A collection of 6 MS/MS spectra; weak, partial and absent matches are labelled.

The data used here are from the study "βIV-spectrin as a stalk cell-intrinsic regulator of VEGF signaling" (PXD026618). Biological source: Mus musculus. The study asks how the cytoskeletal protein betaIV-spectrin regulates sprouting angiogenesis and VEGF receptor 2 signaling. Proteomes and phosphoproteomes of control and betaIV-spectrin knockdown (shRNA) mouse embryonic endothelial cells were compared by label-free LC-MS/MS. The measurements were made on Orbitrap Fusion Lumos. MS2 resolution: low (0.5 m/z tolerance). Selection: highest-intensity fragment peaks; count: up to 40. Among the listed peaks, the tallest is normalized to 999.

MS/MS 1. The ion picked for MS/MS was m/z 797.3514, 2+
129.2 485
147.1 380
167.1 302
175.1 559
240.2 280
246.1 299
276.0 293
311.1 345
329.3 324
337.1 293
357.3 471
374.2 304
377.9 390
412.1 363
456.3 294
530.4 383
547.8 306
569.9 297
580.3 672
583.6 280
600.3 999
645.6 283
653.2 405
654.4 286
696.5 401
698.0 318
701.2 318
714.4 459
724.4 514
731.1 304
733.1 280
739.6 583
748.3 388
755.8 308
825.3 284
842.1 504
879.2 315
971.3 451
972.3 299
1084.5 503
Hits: {"S[+79.9663]PTGSLEQNPEQAR": "probable, 95%"}
Labelled peaks:
* 175.1 = y1 +R
* 246.1 = y2 +A
* 374.2 = y3 +Q
* 600.3 = y5 +PE
* 714.4 = y6 +N
* 842.1 = y7 +Q
* 971.3 = y8 +E
* 1084.5 = y9 +L
* 825.3 = y7-NH3
* 167.1 = b2-H3PO4
* 412.1 = b5-H3PO4
* 748.3 = p-H3PO4^2
* 972.3 = y8 isotope

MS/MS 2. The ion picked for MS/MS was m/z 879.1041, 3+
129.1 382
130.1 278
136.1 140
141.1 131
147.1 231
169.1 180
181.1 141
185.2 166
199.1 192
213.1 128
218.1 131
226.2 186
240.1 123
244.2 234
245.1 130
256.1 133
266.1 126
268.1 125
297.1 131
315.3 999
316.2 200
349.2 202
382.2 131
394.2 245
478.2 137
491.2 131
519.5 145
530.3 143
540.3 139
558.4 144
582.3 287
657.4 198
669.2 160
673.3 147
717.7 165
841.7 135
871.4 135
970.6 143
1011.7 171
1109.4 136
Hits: unknown

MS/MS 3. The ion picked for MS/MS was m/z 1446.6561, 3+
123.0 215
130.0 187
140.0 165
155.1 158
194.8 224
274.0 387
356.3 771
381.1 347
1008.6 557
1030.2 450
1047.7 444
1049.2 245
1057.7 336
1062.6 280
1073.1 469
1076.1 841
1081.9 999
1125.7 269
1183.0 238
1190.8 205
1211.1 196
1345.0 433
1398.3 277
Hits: unassigned

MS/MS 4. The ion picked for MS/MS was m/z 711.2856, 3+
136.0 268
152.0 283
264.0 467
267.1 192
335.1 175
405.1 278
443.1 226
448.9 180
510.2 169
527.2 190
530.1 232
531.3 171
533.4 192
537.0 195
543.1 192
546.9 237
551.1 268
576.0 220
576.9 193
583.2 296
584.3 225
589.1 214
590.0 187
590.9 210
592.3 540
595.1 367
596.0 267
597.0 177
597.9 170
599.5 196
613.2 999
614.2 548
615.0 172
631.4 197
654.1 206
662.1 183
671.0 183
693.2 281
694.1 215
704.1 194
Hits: no peptide assigned

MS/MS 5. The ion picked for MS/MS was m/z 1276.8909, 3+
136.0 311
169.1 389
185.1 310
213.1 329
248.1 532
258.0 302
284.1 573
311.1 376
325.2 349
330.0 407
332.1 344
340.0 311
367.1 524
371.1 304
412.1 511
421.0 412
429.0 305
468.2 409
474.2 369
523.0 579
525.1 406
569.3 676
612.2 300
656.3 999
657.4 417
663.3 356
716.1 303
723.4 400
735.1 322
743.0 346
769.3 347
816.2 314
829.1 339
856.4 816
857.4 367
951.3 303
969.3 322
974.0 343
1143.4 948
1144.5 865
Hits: not identified

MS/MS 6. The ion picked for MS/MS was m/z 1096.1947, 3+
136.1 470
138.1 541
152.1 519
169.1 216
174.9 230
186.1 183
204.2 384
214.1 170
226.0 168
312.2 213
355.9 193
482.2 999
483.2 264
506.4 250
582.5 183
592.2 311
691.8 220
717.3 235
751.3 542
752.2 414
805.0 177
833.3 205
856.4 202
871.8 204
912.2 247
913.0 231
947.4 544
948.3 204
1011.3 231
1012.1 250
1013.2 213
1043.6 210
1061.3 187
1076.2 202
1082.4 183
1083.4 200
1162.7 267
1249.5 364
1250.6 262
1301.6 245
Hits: unidentified